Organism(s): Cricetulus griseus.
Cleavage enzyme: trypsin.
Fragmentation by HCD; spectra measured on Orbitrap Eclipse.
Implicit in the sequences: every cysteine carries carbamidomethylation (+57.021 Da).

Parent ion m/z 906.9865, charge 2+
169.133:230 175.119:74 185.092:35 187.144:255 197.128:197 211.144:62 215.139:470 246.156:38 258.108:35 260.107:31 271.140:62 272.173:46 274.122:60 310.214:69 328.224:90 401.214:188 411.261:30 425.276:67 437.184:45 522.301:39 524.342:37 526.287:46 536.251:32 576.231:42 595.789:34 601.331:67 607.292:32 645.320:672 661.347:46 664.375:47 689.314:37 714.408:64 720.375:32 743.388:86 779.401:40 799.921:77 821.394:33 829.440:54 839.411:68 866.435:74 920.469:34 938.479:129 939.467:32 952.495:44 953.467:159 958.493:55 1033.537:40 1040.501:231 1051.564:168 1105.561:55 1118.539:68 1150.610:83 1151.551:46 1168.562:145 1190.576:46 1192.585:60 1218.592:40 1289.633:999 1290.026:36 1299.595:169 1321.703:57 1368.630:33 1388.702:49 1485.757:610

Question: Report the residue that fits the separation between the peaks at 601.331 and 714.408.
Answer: The separation is 113.077, consistent with leucine or isoleucine (L/I) at residue mass 113.084.

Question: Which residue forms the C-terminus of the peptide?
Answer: Arginine [R].

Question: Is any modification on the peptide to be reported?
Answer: No modifications to list.

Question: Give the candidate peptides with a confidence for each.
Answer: TLLPVPSFEDISIPER
Est. probability: 99%

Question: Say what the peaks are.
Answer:
175.119	y1
185.092	int. PS
187.144	a2
197.128	b2-H2O
211.144	int. LP
215.139	b2
310.214	b3-H2O
328.224	b3
401.214	y3
411.261	int. ISIP
425.276	b4
524.342	b5
576.231	int. PSFED
601.331	y5
645.320	y11^2
689.314	int. PSFEDI
714.408	y6
743.388	y13^2
799.921	y14^2
829.440	y7
958.493	y8
1105.561	y9
1192.585	y10
1289.633	y11
1388.702	y12
1485.757	y13
Probable co-eluting peptide: VPPETIDSVIVGNVMQSSSDAAYLAR [z=3] - y2 246.156, y4 522.301, y6 664.375, y7 779.401, b8 839.411, y8 866.435, b9 938.479, y9 953.467, y10 1040.501, b10 1051.564, y11 1168.562, y12 1299.595, b13 1321.703